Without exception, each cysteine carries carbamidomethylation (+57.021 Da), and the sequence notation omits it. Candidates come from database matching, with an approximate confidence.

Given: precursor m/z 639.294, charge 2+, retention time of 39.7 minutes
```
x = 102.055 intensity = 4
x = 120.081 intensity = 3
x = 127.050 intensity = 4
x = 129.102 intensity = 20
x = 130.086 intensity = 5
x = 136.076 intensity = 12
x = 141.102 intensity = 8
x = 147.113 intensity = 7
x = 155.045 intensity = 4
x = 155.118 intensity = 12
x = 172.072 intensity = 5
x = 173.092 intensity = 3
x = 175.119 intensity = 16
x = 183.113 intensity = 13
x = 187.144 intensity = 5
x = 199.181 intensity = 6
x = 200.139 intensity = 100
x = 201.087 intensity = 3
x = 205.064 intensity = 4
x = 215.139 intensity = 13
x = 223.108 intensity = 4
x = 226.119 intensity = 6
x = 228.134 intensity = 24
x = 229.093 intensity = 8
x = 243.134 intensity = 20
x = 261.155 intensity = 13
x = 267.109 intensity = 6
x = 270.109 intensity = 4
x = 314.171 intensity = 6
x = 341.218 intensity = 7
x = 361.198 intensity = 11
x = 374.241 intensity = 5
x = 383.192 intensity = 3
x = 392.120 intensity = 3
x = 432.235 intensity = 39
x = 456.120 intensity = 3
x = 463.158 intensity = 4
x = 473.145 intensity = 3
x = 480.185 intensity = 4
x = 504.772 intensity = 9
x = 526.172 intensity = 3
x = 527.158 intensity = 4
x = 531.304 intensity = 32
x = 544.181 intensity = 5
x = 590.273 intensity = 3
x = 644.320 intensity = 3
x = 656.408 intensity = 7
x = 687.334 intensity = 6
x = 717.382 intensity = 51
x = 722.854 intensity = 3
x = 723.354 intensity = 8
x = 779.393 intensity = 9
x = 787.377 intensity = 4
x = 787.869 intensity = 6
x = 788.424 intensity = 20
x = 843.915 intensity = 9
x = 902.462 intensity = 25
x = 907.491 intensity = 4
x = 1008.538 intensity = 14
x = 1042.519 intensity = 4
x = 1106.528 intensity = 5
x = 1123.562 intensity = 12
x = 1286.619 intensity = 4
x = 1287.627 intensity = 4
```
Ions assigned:
717.382	y(5)
432.235	y(3)
531.304	y(4)
902.462	y(7)
788.424	y(6)
175.119	y(1)
361.198	y(2)
229.093	b(3)
544.181	b(6)-NH3
172.072	b(2)
1106.528	y(9)
155.045	b(2)-NH3
1042.519	y(9)-CH4SO
473.145	b(5)-NH3
Top hit: GNGM(+15.99)NAWVAWR
ID confidence: 99%
Modified residues: oxidation on M4 | Molecular formula: C56H80N18O15S | Calculated mass: 1276.5771 Da | Matched intensity: 34% | Bond coverage: 9 of 10 | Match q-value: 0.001 | Source protein: Lysozyme C (LYZ, P00698) | Location: 120-130 | Protein's organism: Gallus gallus | Residues the ladder does not order: G1-N2

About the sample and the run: Peptides were generated by digestion with trypsin. Acquisition details: instrument Orbitrap Exploris 480, fragmentation HCD.